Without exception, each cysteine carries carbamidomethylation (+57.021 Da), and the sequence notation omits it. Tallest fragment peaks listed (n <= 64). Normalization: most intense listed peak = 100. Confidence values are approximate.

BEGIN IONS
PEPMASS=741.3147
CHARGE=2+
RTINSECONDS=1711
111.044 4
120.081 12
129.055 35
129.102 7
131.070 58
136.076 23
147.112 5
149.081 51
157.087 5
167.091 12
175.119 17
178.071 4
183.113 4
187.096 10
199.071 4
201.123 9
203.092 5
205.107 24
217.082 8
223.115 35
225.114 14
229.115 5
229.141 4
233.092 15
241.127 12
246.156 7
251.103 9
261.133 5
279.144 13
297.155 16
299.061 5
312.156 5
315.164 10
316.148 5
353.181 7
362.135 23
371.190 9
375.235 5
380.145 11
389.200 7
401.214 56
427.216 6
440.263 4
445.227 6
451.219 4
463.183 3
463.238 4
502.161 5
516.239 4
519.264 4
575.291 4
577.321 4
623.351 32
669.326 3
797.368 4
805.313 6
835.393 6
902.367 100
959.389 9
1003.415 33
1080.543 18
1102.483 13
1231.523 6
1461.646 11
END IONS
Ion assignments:
- y1 +R, 175.119
- y3 +PE, 401.214
- y4 +D, 516.239
- y6 +CE, 805.313
- y7 +P, 902.367
- y8 +T, 1003.415
- y9 +V, 1102.483
- y10 +E, 1231.523
- b2 +YS, 251.103
- b3 +E, 380.145
- b2-H2O, 233.092
- b3-H2O, 362.135
- int(SEV), 316.148
- int(EVTP), 427.216
- int(PCED), 502.161
- immonium Y, 136.076
Candidate sequences:
- YSEVTPCEDPER (99%)
Elemental formula: C61H92N16O25S
Mass error: +0.6 ppm
Cleavages seen: 8 of 11
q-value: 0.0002

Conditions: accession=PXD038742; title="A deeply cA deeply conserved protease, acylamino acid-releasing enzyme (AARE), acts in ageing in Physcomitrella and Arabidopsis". Protonema extracts; anti-GFP (GFP-Trap) immunoprecipitation of Citrine-tagged AARE; SDS-PAGE band excision or on-bead trypsin digestion, C18 StageTips; nanoLC-MS/MS on Orbitrap Q Exactive Plus; Mascot and MaxQuant label-free quantification. Sample conditions: organism: Physcomitrella patens. Peptides were generated by digestion with trypsin.